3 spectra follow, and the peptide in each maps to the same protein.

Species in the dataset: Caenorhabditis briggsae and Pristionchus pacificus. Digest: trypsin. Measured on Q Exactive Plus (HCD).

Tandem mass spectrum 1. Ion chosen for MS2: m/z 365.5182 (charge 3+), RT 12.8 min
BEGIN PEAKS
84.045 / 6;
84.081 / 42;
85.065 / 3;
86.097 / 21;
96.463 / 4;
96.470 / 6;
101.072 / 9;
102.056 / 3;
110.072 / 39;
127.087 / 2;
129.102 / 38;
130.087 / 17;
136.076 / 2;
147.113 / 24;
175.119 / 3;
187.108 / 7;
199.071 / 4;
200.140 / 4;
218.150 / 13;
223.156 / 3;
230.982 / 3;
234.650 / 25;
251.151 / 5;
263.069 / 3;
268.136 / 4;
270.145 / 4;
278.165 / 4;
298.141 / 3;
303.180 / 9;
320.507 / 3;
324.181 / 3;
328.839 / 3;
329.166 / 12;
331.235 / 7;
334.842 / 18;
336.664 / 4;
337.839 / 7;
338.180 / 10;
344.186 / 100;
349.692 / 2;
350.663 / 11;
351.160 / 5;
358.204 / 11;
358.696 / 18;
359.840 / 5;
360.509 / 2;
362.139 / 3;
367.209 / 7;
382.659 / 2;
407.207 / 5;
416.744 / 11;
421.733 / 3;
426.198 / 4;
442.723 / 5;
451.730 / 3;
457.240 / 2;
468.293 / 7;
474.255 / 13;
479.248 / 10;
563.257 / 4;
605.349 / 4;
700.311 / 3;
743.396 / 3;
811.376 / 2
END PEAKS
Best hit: M[+15.9949]DVQHHIAK
Est. probability: 0.99
Matched peaks:
y1	147.11
y2	218.15
y3	331.24
y4	468.29
y4++	234.65
y5	605.35
y5++	303.18
y6++	367.21
y7++	416.74
y7+++	278.17
y8++	474.26
b2	263.07
b3	362.14
b6++	382.66
y1-H2O	129.10
y1-NH3	130.09
y2-H2O	200.14
y6-NH3++	358.70
b2-CH4SO	199.07
b3-CH4SO	298.14
b4-CH4SO	426.20
b5-CH4SO	563.26
b6-CH4SO	700.31
parent-CH4SO+++	344.19
parent-NH3+++	359.84
immonium Q-NH3	84.05
immonium K-NH3	84.08
immonium L/I	86.10
immonium Q	101.07
immonium H	110.07

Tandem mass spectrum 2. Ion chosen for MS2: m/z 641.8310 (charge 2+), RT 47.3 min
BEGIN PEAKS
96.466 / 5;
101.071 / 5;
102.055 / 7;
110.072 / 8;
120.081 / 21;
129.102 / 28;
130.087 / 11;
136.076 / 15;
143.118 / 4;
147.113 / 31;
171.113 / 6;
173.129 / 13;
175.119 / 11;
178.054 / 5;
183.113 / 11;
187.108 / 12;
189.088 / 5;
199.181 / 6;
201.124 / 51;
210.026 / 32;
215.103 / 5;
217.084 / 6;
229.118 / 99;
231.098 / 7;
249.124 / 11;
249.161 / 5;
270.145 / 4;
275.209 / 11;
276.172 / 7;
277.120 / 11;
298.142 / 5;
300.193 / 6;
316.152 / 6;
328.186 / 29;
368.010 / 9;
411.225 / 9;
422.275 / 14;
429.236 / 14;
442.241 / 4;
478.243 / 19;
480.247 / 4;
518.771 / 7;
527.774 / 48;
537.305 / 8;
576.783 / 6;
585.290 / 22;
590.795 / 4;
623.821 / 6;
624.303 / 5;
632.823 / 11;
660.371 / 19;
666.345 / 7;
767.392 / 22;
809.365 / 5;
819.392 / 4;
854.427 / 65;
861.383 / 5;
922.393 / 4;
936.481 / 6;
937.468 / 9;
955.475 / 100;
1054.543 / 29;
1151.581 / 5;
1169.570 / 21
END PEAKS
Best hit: LDVTSTEDFKK
Est. probability: 0.99
Matched peaks:
y1	147.11
y2	275.21
y3	422.28
y4	537.31
y5	666.35
y6	767.39
y7	854.43
y8	955.48
y8++	478.24
y9	1054.54
y9++	527.77
y10	1169.57
y10++	585.29
b2	229.12
b3	328.19
b4	429.24
b8	861.38
y1-H2O	129.10
y1-NH3	130.09
y8-H2O	937.47
y9-H2O++	518.77
b4-H2O	411.23
a2	201.12
a3	300.19
parent-H2O++	632.82
DV-CO internal	187.11
TS internal	189.09
DV internal	215.10
TE internal	231.10
FK internal	276.17
DVT-H2O internal	298.14
DVT internal	316.15
immonium E	102.06
immonium F	120.08

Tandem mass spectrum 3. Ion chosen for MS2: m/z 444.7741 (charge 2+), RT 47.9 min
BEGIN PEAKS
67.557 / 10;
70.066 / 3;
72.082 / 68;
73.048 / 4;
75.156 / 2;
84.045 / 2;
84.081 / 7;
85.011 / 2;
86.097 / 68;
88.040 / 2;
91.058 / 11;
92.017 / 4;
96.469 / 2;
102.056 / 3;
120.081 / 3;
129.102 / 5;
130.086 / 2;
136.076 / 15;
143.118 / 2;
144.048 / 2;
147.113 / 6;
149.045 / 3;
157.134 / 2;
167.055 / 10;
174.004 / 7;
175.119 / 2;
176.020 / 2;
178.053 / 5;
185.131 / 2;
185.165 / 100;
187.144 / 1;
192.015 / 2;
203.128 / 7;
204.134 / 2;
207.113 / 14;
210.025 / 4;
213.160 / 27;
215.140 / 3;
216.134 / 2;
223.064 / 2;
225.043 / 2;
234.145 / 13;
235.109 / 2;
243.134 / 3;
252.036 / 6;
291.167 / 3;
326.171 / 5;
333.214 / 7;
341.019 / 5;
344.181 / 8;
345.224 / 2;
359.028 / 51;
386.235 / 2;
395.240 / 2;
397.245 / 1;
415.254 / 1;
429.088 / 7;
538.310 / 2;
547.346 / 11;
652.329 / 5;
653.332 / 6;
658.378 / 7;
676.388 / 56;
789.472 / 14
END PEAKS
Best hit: VIETLVSK
Est. probability: 0.99
Matched peaks:
y1	147.11
y2	234.15
y3	333.21
y5	547.35
y6	676.39
y7	789.47
y7++	395.24
b2	213.16
y1-H2O	129.10
y1-NH3	130.09
y2-H2O	216.13
y4-NH3++	215.14
y6-H2O	658.38
y7-H2O++	386.24
a2	185.17
IE internal	243.13
IET-H2O internal	326.17
IET internal	344.18
immonium V	72.08
immonium E-H2O	84.05
immonium K-NH3	84.08
immonium L/I	86.10
immonium E	102.06

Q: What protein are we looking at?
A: T-complex protein 1 subunit epsilon (WBGene00109348, A0A2A6BJC2, Pristionchus pacificus).

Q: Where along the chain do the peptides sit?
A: MDVQHHIAK (81-89), LDVTSTEDFKK (264-274), VIETLVSK (504-511).

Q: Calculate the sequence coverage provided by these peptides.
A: Coverage by residue: 28 of 540 (5%).